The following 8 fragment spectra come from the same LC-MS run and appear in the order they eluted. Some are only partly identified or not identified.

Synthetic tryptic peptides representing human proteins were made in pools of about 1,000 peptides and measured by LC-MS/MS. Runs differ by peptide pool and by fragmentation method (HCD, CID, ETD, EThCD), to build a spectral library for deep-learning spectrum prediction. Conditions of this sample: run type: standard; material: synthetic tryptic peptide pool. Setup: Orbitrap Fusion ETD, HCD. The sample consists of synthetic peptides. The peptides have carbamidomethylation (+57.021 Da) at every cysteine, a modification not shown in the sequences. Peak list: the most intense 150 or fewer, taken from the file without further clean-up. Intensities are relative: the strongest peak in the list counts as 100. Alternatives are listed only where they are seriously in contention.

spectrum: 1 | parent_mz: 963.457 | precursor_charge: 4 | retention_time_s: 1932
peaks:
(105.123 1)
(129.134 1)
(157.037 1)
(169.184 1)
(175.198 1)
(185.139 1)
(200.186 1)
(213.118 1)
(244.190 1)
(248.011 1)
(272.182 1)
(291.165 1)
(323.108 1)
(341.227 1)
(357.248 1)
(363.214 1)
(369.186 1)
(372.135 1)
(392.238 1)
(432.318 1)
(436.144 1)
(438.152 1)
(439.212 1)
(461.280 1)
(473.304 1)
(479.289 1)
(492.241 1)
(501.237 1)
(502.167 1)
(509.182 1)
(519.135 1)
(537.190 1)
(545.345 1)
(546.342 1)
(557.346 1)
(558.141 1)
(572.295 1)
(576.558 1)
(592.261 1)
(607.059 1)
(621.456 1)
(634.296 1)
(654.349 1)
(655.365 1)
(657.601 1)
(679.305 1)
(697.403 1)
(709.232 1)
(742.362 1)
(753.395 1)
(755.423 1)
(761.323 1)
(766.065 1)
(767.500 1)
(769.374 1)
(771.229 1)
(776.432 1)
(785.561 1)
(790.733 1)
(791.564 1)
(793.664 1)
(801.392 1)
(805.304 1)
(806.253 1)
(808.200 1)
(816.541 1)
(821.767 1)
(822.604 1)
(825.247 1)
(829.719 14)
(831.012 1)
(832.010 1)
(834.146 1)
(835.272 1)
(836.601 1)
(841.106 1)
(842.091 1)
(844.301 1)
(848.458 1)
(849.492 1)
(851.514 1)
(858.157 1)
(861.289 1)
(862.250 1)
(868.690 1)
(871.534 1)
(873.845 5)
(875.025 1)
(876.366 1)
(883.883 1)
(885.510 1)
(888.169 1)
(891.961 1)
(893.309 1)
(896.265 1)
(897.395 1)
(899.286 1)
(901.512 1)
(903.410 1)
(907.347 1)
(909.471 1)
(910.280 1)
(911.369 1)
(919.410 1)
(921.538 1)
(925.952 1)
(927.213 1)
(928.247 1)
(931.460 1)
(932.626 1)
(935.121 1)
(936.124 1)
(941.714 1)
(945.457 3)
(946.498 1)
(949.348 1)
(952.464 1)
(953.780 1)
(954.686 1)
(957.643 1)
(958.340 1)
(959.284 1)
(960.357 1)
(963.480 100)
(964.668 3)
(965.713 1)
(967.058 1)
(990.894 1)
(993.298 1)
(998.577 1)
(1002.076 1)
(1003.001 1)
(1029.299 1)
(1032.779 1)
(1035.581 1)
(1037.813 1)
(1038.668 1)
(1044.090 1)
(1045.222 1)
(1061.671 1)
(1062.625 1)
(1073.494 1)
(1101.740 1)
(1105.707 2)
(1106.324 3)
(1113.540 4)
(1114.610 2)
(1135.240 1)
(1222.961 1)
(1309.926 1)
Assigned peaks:
  545.345 y5
  848.458 y8 +STD
  841.106 y25³⁺
  936.124 y28³⁺ +STP
  341.227 y3-H2O
  519.135 b5-H2O
  546.342 y5 isotope
Sequence: SCDSSPPQDASTPGPSSASHLCQLAAKPAPSTDSVALR (toss-up)

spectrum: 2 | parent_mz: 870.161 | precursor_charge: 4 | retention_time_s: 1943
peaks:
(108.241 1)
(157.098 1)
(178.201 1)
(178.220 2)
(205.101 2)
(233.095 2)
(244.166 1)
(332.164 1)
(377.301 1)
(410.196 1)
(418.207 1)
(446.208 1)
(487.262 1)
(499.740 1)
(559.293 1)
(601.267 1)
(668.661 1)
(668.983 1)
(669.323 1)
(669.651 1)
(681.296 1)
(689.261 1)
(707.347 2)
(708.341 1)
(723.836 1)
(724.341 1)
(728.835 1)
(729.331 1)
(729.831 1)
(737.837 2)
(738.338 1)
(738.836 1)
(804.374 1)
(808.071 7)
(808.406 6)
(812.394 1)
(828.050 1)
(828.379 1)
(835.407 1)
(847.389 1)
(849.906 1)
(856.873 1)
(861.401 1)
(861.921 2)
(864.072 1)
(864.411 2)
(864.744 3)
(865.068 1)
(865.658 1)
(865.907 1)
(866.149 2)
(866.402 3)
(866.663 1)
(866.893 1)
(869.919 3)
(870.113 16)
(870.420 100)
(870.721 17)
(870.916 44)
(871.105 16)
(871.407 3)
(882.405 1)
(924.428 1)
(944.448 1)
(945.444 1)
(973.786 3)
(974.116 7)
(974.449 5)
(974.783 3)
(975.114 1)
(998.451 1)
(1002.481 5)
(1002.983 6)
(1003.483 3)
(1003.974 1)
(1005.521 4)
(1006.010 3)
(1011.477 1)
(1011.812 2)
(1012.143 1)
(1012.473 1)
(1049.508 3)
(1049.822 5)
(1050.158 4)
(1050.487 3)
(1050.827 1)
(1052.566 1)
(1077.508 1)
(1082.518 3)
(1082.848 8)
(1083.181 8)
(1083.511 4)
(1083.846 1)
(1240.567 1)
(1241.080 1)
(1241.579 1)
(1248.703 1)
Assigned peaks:
  487.262 y4
  707.347 y6 +GY
  835.407 y7 +Q
  418.207 y7²⁺
  499.740 y8²⁺ +Y
  1002.481 y19²⁺
  668.661 y19³⁺
  973.786 y27³⁺
  1011.477 y28³⁺ +I
  1082.518 y30³⁺ +VN
  233.095 b2 +TM
  332.164 b3 +V
  446.208 b4 +N
  559.293 b5 +I
  681.296 b12²⁺
  737.837 b13²⁺ +I
  1240.567 b24²⁺
  924.428 b26³⁺ +YQ
  945.444 y18-NH3²⁺
  728.835 b13-H2O²⁺
  729.331 b13-NH3²⁺
  205.101 a2
  865.658 precursor-H2O⁴⁺
  865.907 precursor-NH3⁴⁺
  708.341 y6 isotope
  729.831 b13-NH3²⁺ isotope
  738.338 b13²⁺ isotope
  738.836 b13²⁺ 2nd isotope
  866.149 precursor-NH3⁴⁺ isotope
  866.402 precursor-NH3⁴⁺ 2nd isotope
  866.663 precursor-NH3⁴⁺ 3rd isotope
  974.116 y27³⁺ isotope
  974.449 y27³⁺ 2nd isotope
  974.783 y27³⁺ 3rd isotope
  1002.983 y19²⁺ isotope
  1003.483 y19²⁺ 2nd isotope
  1003.974 y19²⁺ 3rd isotope
  1011.812 y28³⁺ isotope
  1012.143 y28³⁺ 2nd isotope
  1012.473 y28³⁺ 3rd isotope
  1082.848 y30³⁺ isotope
  1083.181 y30³⁺ 2nd isotope
  1083.511 y30³⁺ 3rd isotope
  1241.080 b24²⁺ isotope
  1241.579 b24²⁺ 2nd isotope
Sequence: TMVNISDQTM[+15.9949]HSIPTSPSHGSIAAYQGYSPQR (very likely)

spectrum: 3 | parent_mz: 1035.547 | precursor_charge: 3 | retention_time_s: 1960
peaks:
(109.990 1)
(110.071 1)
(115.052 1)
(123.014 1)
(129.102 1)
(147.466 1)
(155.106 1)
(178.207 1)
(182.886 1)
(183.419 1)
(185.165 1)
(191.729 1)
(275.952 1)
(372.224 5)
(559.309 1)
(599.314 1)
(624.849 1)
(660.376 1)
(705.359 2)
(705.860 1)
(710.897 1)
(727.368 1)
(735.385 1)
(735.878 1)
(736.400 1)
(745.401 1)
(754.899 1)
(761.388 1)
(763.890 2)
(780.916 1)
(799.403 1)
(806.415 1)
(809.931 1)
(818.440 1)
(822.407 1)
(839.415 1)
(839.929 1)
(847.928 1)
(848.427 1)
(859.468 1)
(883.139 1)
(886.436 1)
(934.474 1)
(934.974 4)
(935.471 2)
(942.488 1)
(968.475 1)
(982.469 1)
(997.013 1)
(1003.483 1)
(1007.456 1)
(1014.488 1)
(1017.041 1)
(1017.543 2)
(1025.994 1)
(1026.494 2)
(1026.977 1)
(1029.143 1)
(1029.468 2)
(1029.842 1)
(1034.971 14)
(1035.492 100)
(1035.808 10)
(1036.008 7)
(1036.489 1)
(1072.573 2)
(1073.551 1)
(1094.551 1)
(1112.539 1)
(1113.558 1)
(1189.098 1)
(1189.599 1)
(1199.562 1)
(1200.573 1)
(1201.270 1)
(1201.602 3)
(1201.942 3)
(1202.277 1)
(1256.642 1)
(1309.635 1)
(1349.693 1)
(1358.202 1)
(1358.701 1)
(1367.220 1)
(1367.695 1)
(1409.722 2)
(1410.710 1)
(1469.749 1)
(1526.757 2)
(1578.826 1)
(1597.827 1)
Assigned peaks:
  372.224 y3 +PQK
  1072.573 y10
  1469.749 y14
  735.385 y14²⁺
  1526.757 y15 +G
  763.890 y15²⁺
  1597.827 y16 +A
  799.403 y16²⁺
  624.849 b13²⁺
  660.376 b14²⁺ +A
  710.897 b15²⁺ +T
  1578.826 b17 +SA
  818.440 b18²⁺ +G
  1017.041 b22²⁺
  1367.220 b29²⁺
  129.102 y1-H2O
  754.899 y15-H2O²⁺
  745.401 b16-H2O²⁺
  780.916 b17-H2O²⁺
  809.931 b18-NH3²⁺
  1358.202 b29-H2O²⁺
  1358.701 b29-NH3²⁺
  1029.842 precursor-NH3³⁺
  735.878 y14²⁺ isotope
  1017.543 b22²⁺ isotope
Sequence: IGSPPKTPVSNVAATSAGPSNVGTELNSVPQK (very likely)

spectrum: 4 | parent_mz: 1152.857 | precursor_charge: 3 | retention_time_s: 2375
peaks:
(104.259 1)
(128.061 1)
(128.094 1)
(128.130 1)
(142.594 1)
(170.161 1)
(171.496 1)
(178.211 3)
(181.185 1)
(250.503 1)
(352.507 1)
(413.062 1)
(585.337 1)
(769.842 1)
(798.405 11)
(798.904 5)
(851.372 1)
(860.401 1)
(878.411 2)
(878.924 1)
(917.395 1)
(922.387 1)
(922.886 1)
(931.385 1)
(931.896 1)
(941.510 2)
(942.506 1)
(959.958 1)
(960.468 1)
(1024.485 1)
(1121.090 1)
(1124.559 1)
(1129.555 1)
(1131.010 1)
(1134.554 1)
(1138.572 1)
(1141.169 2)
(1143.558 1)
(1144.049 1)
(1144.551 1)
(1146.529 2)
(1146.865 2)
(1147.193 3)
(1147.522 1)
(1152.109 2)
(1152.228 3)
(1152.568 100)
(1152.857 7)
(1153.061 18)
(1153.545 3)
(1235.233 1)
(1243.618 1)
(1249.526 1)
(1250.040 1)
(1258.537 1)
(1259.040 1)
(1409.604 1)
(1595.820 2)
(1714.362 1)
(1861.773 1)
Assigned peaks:
  585.337 y5
  941.510 y9
  1129.555 y11 +ST
  1243.618 y12 +N
  1595.820 y16
  798.405 y16²⁺
  878.411 y17²⁺ +C
  959.958 y18²⁺ +Y
  1024.485 y19²⁺ +E
  1409.604 b12
  769.842 b13²⁺ +E
  851.372 b14²⁺ +Y
  1861.773 b15 +C
  931.385 b15²⁺
  1258.537 b22²⁺
  1138.572 y21-H2O²⁺
  922.387 b15-H2O²⁺
  1249.526 b22-H2O²⁺
  1250.040 b22-NH3²⁺
  1152.857 precursor³⁺
  798.904 y16²⁺ isotope
  878.924 y17²⁺ isotope
  922.886 b15-H2O²⁺ isotope
  931.896 b15²⁺ isotope
  942.506 y9 isotope
  960.468 y18²⁺ isotope
  1259.040 b22²⁺ isotope
Sequence: SLSCSHEQFSFVEYCPPSANSTPASTPELAR (very likely)

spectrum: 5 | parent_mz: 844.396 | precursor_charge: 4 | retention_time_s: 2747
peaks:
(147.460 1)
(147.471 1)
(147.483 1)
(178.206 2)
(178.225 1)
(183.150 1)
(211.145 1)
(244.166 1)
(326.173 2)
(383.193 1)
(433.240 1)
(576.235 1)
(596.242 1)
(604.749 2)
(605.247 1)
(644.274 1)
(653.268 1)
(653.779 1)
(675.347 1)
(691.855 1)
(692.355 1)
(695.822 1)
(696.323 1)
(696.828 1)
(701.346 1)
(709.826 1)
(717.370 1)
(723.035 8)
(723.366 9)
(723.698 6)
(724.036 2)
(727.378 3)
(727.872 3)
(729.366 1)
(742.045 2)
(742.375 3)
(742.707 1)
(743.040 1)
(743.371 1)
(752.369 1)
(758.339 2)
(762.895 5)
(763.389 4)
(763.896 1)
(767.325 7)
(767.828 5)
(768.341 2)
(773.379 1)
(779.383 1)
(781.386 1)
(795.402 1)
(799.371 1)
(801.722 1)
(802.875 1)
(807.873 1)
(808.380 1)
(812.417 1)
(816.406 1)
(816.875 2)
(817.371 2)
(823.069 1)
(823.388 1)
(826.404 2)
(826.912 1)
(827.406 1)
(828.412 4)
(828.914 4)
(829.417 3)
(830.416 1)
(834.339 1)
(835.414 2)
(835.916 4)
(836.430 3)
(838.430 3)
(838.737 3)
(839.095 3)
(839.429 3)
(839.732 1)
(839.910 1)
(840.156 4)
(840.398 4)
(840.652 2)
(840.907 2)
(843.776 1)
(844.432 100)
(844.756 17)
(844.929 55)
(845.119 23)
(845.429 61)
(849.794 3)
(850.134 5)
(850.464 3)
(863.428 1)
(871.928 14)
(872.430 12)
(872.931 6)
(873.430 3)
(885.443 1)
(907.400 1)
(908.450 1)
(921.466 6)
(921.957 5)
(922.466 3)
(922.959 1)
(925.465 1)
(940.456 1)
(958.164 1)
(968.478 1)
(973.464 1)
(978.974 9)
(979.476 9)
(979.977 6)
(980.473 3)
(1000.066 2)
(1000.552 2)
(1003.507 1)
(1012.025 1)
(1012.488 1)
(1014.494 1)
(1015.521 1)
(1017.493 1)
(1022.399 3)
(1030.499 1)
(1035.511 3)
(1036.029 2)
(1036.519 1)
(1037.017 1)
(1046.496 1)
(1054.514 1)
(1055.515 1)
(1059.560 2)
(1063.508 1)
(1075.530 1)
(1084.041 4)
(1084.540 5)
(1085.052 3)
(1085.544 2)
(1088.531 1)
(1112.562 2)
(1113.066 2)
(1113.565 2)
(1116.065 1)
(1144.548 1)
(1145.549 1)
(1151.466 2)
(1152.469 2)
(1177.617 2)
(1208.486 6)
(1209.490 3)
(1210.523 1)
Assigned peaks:
  433.240 y4
  925.465 y8
  1054.514 y9 +E
  691.855 y12²⁺ +TNL
  727.378 y13²⁺ +A
  762.895 y14²⁺ +A
  828.412 y15²⁺ +M
  871.928 y16²⁺ +S
  921.466 y17²⁺ +V
  978.974 y18²⁺ +D
  1035.511 y19²⁺ +L
  1084.041 y20²⁺ +P
  723.035 y20³⁺
  1112.562 y21²⁺ +G
  742.045 y21³⁺
  823.388 y23³⁺ +DE
  1030.499 y28³⁺
  907.400 b8
  1022.399 b9 +D
  1151.466 b10 +E
  576.235 b10²⁺
  1208.486 b11 +G
  604.749 b11²⁺
  653.268 b12²⁺ +P
  709.826 b13²⁺ +L
  767.325 b14²⁺ +D
  816.875 b15²⁺ +V
  908.450 y8-NH3
  863.428 y16-NH3²⁺
  1075.530 y20-NH3²⁺
  644.274 b12-H2O²⁺
  758.339 b14-H2O²⁺
  807.873 b15-H2O²⁺
  839.910 precursor-H2O⁴⁺
  840.156 precursor-NH3⁴⁺
  183.150 int. PL-CO
  211.145 int. PL
  326.173 int. PLD
  383.193 int. GPLD
  605.247 b11²⁺ isotope
  653.779 b12²⁺ isotope
  692.355 y12²⁺ isotope
  723.366 y20³⁺ isotope
  723.698 y20³⁺ 2nd isotope
  724.036 y20³⁺ 3rd isotope
  727.872 y13²⁺ isotope
  742.375 y21³⁺ isotope
  742.707 y21³⁺ 2nd isotope
  743.040 y21³⁺ 3rd isotope
  763.389 y14²⁺ isotope
  763.896 y14²⁺ 2nd isotope
  767.828 b14²⁺ isotope
  768.341 b14²⁺ 2nd isotope
  808.380 b15-H2O²⁺ isotope
  817.371 b15²⁺ isotope
  828.914 y15²⁺ isotope
  829.417 y15²⁺ 2nd isotope
  840.398 precursor-NH3⁴⁺ isotope
  840.652 precursor-NH3⁴⁺ 2nd isotope
  840.907 precursor-NH3⁴⁺ 3rd isotope
  872.430 y16²⁺ isotope
  872.931 y16²⁺ 2nd isotope
  873.430 y16²⁺ 3rd isotope
  921.957 y17²⁺ isotope
  922.466 y17²⁺ 2nd isotope
  922.959 y17²⁺ 3rd isotope
  979.476 y18²⁺ isotope
  979.977 y18²⁺ 2nd isotope
  980.473 y18²⁺ 3rd isotope
  1036.029 y19²⁺ isotope
  1036.519 y19²⁺ 2nd isotope
  1037.017 y19²⁺ 3rd isotope
  1055.515 y9 isotope
  1084.540 y20²⁺ isotope
  1085.052 y20²⁺ 2nd isotope
  1085.544 y20²⁺ 3rd isotope
  1113.066 y21²⁺ isotope
  1113.565 y21²⁺ 2nd isotope
  1152.469 b10 isotope
  1209.490 b11 isotope
Sequence: TSPHFSSYDEGPLDVSMAATNLENQLHSAQK (near certain)

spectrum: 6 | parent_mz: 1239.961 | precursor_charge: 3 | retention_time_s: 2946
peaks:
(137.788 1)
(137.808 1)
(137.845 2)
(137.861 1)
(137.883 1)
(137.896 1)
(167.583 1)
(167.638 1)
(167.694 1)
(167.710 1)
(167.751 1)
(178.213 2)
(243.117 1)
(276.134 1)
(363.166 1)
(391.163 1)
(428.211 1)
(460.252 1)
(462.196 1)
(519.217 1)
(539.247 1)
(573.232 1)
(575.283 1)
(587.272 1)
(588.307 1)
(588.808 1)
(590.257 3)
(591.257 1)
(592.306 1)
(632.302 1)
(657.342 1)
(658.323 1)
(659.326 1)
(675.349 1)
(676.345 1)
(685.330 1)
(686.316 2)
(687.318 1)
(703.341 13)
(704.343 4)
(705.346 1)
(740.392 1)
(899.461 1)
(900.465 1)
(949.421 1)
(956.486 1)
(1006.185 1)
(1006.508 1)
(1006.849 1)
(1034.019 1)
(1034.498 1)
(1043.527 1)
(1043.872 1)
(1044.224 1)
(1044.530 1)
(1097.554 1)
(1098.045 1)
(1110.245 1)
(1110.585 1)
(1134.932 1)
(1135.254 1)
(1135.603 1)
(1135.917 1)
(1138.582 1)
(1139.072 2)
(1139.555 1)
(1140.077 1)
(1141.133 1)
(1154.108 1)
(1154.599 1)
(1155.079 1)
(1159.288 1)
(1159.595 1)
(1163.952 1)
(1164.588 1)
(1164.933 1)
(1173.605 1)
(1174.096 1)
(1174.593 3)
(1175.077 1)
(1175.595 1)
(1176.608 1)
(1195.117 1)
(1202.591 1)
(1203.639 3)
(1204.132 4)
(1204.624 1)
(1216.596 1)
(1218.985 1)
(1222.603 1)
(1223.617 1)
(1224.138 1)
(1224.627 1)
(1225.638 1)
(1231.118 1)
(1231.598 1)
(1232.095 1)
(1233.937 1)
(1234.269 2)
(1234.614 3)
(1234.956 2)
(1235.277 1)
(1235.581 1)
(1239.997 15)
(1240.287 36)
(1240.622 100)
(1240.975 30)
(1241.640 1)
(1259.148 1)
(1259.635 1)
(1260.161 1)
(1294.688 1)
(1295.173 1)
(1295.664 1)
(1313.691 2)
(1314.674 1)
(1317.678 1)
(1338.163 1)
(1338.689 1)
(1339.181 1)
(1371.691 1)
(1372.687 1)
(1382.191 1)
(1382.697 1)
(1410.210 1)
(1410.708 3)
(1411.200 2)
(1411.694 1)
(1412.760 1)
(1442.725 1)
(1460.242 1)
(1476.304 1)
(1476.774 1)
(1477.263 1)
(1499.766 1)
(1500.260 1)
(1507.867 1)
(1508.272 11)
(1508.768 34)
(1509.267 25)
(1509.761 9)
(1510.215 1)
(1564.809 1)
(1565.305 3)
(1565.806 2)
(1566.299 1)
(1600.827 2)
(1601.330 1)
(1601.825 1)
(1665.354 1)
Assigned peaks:
  588.307 y11²⁺
  1138.582 y21²⁺
  1223.617 y23²⁺ +VA
  1259.148 y24²⁺ +A
  1410.210 y28²⁺
  1508.272 y30²⁺ +PV
  1564.809 y31²⁺ +L
  391.163 b4
  519.217 b5 +Q
  590.257 b6 +A
  703.341 b7 +L
  899.461 b9 +PV
  956.486 b10 +G
  1043.527 b11 +S
  1371.691 b15
  1442.725 b16 +A
  1372.687 y27-H2O²⁺
  1499.766 y30-NH3²⁺
  573.232 b6-NH3
  685.330 b7-H2O
  686.316 b7-NH3
  363.166 a4
  675.349 a7
  1234.269 precursor-NH3³⁺
  428.211 int. PVGSS
  460.252 int. FQAL
  462.196 int. ADFQ
  588.808 y11²⁺ isotope
  591.257 b6 isotope
  676.345 a7 isotope
  687.318 b7-NH3 isotope
  704.343 b7 isotope
  705.346 b7 2nd isotope
  900.465 b9 isotope
  1044.530 b11 isotope
  1139.072 y21²⁺ isotope
  1139.555 y21²⁺ 2nd isotope
  1224.138 y23²⁺ isotope
  1224.627 y23²⁺ 2nd isotope
  1234.614 precursor-NH3³⁺ isotope
  1234.956 precursor-NH3³⁺ 2nd isotope
  1235.277 precursor-NH3³⁺ 3rd isotope
  1259.635 y24²⁺ isotope
  1500.260 y30-NH3²⁺ isotope
  1508.768 y30²⁺ isotope
  1509.267 y30²⁺ 2nd isotope
  1509.761 y30²⁺ 3rd isotope
  1565.305 y31²⁺ isotope
  1565.806 y31²⁺ 2nd isotope
  1566.299 y31²⁺ 3rd isotope
Sequence: GADFQALPVGSSAAVAPLGLQLM[+15.9949]CTAPPGAVQGHWAR (very likely)

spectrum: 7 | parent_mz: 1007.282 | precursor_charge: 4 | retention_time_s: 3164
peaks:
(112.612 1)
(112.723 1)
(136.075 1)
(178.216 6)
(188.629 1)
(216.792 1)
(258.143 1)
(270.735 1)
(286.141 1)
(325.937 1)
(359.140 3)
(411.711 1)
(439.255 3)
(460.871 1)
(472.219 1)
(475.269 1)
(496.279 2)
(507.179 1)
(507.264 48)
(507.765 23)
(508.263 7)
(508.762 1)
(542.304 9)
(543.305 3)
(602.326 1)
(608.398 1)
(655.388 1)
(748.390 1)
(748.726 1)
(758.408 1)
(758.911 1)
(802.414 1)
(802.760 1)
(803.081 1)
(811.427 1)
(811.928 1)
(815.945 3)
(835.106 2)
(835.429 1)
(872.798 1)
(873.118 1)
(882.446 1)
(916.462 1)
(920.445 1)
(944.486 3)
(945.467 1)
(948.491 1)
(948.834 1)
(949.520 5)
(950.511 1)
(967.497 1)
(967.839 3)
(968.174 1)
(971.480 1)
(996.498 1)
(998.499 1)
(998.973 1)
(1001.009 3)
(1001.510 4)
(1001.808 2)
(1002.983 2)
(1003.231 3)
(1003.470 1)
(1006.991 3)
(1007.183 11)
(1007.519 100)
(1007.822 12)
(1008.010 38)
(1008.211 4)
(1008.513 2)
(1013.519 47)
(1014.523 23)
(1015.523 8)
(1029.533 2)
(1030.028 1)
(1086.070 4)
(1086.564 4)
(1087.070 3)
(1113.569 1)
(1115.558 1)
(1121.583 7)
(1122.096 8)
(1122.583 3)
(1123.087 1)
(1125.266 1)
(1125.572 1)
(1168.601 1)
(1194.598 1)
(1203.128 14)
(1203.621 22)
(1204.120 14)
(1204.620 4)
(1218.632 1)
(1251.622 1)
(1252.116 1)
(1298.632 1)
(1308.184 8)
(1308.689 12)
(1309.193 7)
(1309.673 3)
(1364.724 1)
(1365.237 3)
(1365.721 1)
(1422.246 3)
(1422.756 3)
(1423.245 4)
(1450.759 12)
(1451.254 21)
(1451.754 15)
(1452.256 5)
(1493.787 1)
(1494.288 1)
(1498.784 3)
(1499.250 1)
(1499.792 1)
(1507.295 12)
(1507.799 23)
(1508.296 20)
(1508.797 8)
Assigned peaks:
  542.304 y5
  655.388 y6 +I
  802.414 y7 +M[+15.9949]
  916.462 y8 +N
  1013.519 y9 +P
  507.264 y9²⁺
  1298.632 y12 +DGI
  811.427 y15²⁺ +PII
  758.408 b13²⁺
  944.486 b16²⁺ +NEE
  1001.009 b17²⁺ +L
  1029.533 b18²⁺ +G
  1086.070 b19²⁺ +I
  1121.583 b20²⁺ +A
  1203.128 b21²⁺ +Y
  1251.622 b22²⁺ +P
  1308.184 b23²⁺ +I
  1364.724 b24²⁺ +I
  1422.246 b25²⁺ +D
  948.491 b25³⁺
  1450.759 b26²⁺ +G
  967.497 b26³⁺
  1507.295 b27²⁺ +I
  1194.598 b32³⁺
  949.520 y9-CH4SO
  996.498 y9-NH3
  475.269 y9-CH4SO²⁺
  1125.572 y21-H2O²⁺
  1498.784 b13-NH3
  286.141 int. IDG
  359.140 int. PNM[+15.9949]
  439.255 int. PIID
  472.219 int. IPNM[+15.9949]
  496.279 int. PIIDG
  136.075 imm(Y)
  507.765 y9²⁺ isotope
  508.263 y9²⁺ 2nd isotope
  508.762 y9²⁺ 3rd isotope
  543.305 y5 isotope
  758.911 b13²⁺ isotope
  811.928 y15²⁺ isotope
  948.834 b25³⁺ isotope
  950.511 y9-CH4SO isotope
  1001.510 b17²⁺ isotope
  1014.523 y9 isotope
  1015.523 y9 2nd isotope
  1030.028 b18²⁺ isotope
  1086.564 b19²⁺ isotope
  1087.070 b19²⁺ 2nd isotope
  1122.096 b20²⁺ isotope
  1122.583 b20²⁺ 2nd isotope
  1123.087 b20²⁺ 3rd isotope
  1203.621 b21²⁺ isotope
  1204.120 b21²⁺ 2nd isotope
  1204.620 b21²⁺ 3rd isotope
  1252.116 b22²⁺ isotope
  1308.689 b23²⁺ isotope
  1309.193 b23²⁺ 2nd isotope
  1365.237 b24²⁺ isotope
  1365.721 b24²⁺ 2nd isotope
  1422.756 b25²⁺ isotope
  1423.245 b25²⁺ 2nd isotope
  1451.254 b26²⁺ isotope
  1451.754 b26²⁺ 2nd isotope
  1452.256 b26²⁺ 3rd isotope
  1499.792 b13-NH3 isotope
  1507.799 b27²⁺ isotope
  1508.296 b27²⁺ 2nd isotope
  1508.797 b27²⁺ 3rd isotope
Sequence: KPLRYEASTNELINEELGIAYPIIDGIPNM[+15.9949]IPQAAR (near certain)

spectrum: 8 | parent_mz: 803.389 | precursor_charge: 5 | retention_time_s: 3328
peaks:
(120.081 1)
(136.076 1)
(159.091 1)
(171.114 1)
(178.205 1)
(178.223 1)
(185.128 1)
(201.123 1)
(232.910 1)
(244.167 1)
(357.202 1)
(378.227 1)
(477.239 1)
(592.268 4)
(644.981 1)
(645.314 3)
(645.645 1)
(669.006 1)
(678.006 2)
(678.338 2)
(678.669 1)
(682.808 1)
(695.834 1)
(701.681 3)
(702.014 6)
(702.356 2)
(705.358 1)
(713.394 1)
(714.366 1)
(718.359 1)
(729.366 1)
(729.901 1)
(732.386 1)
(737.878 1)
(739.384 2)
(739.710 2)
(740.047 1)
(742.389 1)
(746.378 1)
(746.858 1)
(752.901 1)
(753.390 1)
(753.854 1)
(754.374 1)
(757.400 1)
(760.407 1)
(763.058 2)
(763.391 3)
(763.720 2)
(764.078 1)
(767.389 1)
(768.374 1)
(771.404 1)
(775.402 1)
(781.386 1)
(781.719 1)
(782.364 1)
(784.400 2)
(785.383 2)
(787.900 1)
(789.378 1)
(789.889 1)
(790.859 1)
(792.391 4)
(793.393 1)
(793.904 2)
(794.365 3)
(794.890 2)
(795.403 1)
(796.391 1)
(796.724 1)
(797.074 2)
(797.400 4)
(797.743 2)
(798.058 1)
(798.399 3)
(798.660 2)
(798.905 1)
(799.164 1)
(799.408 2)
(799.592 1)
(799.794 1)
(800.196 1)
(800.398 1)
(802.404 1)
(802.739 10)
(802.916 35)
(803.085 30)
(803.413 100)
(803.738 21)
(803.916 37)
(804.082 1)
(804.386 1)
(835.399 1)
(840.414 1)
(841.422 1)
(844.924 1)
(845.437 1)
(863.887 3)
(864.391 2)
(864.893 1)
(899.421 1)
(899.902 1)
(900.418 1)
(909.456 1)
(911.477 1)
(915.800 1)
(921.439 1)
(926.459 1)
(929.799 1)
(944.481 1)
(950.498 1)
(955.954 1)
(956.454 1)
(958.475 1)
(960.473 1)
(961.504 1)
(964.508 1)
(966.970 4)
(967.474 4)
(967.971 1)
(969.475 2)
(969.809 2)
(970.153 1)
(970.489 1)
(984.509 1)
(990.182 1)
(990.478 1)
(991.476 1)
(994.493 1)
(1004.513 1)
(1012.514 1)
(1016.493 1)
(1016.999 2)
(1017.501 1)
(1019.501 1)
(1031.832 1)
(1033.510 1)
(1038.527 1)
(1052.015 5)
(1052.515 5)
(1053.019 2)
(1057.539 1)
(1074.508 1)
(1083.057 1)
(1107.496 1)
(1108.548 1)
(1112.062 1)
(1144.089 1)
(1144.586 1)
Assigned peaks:
  477.239 y4
  592.268 y5 +D
  705.358 y6 +L
  792.391 y7 +S
  921.439 y8 +E
  1107.496 y9 +W
  682.808 y11²⁺ +QE
  746.858 y12²⁺ +Q
  863.887 y14²⁺ +FS
  899.421 y15²⁺ +A
  955.954 y16²⁺ +I
  991.476 y17²⁺ +A
  771.404 b14²⁺
  844.924 b15²⁺ +F
  909.456 b16²⁺ +E
  966.970 b17²⁺ +D
  644.981 b17³⁺
  1016.493 b18²⁺ +V
  678.006 b18³⁺
  1052.015 b19²⁺ +A
  701.681 b19³⁺
  1108.548 b20²⁺ +I
  739.384 b20³⁺
  1144.089 b21²⁺ +A
  763.058 b21³⁺
  926.459 b25³⁺
  969.475 b26³⁺ +E
  1074.508 b28³⁺ +WE
  958.475 b17-NH3²⁺
  799.794 precursor-H2O⁵⁺
  171.114 int. GL
  185.128 int. AI
  201.123 int. VT
  120.081 imm(F)
  136.076 imm(Y)
  159.091 imm(W)
  645.314 b17³⁺ isotope
  645.645 b17³⁺ 2nd isotope
  678.338 b18³⁺ isotope
  678.669 b18³⁺ 2nd isotope
  702.014 b19³⁺ isotope
  702.356 b19³⁺ 2nd isotope
  739.710 b20³⁺ isotope
  740.047 b20³⁺ 2nd isotope
  763.391 b21³⁺ isotope
  763.720 b21³⁺ 2nd isotope
  793.393 y7 isotope
  845.437 b15²⁺ isotope
  864.391 y14²⁺ isotope
  864.893 y14²⁺ 2nd isotope
  956.454 y16²⁺ isotope
  967.474 b17²⁺ isotope
  967.971 b17²⁺ 2nd isotope
  969.809 b26³⁺ isotope
  970.153 b26³⁺ 2nd isotope
  970.489 b26³⁺ 3rd isotope
  1016.999 b18²⁺ isotope
  1017.501 b18²⁺ 2nd isotope
  1052.515 b19²⁺ isotope
  1053.019 b19²⁺ 2nd isotope
  1144.586 b21²⁺ isotope
Sequence: AHKYVGLQYHGSVTFEDVAIAFSQQEWESLDSSQR (very likely)